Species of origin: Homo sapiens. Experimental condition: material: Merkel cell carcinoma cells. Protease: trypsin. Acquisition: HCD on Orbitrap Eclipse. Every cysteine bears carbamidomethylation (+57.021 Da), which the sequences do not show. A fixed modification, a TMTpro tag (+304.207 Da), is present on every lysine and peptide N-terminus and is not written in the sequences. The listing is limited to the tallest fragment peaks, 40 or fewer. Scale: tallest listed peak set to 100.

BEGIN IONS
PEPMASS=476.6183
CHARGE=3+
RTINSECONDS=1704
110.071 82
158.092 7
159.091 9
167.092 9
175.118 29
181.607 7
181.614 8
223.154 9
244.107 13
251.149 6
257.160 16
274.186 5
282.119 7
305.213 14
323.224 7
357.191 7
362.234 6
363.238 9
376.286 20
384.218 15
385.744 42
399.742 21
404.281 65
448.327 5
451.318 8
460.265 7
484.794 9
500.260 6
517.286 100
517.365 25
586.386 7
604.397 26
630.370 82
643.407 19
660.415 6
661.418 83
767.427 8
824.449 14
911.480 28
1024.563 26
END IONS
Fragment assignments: Imm-H at 110.07, y1-17 at 158.09, Imm-W at 159.09, y1 at 175.12, HL-28 internal at 223.15, GW internal at 244.11, HL internal at 251.15, y2-17 at 257.16, y2 at 274.19, SGH internal at 282.12, whole tag at 305.21, LGW internal at 357.19, a1 at 376.29, y6(2+) at 384.22, b5(2+) at 399.74, b1 at 404.28, y3 at 460.27, b7(2+) at 484.79, y4-17 at 500.26, y4 at 517.29, b2 at 517.37, b3-18 at 586.39, b3 at 604.40, y5 at 630.37, b4-18 at 643.41, b4 at 661.42, y6 at 767.43, y7 at 824.45, y8 at 911.48, y9 at 1024.56
Potential peptides:
1) VISGHLGWVR, probability 99%
Mods: only the fixed ones; Calculated monoisotopic mass: 1426.8370 Da; Error: -2.7 ppm; Intensity explained: 88%; Bond coverage: 9 of 9; Protein: Pleiotropic regulator 1 (PLRG1, O43660); Location: 199-208; Observed mass: 1426.833 Da; Residues whose order the peaks leave open: none